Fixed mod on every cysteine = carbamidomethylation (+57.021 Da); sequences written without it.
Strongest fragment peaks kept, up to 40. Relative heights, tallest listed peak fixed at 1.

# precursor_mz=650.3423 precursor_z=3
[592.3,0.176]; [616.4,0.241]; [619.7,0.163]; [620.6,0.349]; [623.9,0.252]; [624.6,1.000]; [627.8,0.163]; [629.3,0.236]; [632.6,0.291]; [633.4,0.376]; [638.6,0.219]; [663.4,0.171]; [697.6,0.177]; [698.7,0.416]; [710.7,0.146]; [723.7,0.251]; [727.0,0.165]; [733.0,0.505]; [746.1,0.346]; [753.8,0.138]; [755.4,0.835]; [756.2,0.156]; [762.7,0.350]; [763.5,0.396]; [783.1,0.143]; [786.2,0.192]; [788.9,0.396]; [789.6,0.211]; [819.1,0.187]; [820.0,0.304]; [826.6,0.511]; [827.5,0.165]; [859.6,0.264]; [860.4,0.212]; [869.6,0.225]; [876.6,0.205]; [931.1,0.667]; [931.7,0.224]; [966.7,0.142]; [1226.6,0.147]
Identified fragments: y9 at 966.7 | y12^2+ at 633.4 | y13^2+ at 697.6 | y14^2+ at 733.0 | b12 at 1226.6 | b13^2+ at 663.4 | b17^2+ at 869.6 | y6 or y12-H2O^2+ at 624.6
Potential peptides: {"GNEALAQEVADQVGIELGK[Label:13C(6)15N(2)]": "75%"}
Neutral mass: 1948.005 Da

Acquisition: Species sampled: Staphylococcus aureus subsp. aureus str. Newman. Digestion: trypsin. Fragmentation method: CID. Expect fragment mass errors of up to 0.5 m/z.